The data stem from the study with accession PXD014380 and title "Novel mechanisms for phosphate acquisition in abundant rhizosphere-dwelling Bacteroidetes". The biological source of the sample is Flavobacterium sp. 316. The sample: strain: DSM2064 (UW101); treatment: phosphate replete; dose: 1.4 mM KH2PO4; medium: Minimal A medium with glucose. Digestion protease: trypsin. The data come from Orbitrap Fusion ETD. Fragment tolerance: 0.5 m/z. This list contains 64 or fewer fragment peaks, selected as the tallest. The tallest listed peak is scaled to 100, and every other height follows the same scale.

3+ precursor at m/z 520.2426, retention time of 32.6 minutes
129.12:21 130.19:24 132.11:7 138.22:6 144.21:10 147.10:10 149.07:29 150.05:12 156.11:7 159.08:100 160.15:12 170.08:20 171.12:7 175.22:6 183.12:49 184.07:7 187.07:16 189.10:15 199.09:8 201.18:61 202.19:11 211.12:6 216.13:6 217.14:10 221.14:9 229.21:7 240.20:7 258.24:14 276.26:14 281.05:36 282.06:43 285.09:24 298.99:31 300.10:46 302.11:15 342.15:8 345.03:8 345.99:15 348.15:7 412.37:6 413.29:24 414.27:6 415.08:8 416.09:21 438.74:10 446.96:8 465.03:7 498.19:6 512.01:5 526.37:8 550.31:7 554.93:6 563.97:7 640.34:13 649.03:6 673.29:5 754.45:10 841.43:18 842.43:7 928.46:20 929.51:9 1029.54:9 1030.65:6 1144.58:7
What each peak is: 147.10 = y1, 276.26 = y2, 413.29 = y3, 526.37 = y4, 640.34 = y5, 754.45 = y6, 841.43 = y7, 928.46 = y8, 465.03 = y8^2+, 1029.54 = y9, 1144.58 = y10, 229.21 = b2, 415.08 = b3, 129.12 = y1-H2O, 258.24 = y2-H2O, 412.37 = y7-H2O^2+, 563.97 = y10-H2O^2+, 211.12 = b2-H2O, 201.18 = a2, 159.08 = Imm-W, 414.27 = y3 13C, 842.43 = y7 13C, 929.51 = y8 13C, 1030.65 = y9 13C
Proposed sequence: EVWDTSSNNLHEK 0.99
Mods: none
Elemental formula: C66H99N19O25
Calculated monoisotopic mass: 1557.7059 Da
Matched intensity: 41%
Cleavages seen: 11 of 12
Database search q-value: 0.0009
Protein match: Leucine-rich repeat-containing protein (NU08_4541, A0A444VS38)
Position in protein: 1856-1868
Measured neutral mass: 1557.706 Da
Residues the ladder does not order: E1-V2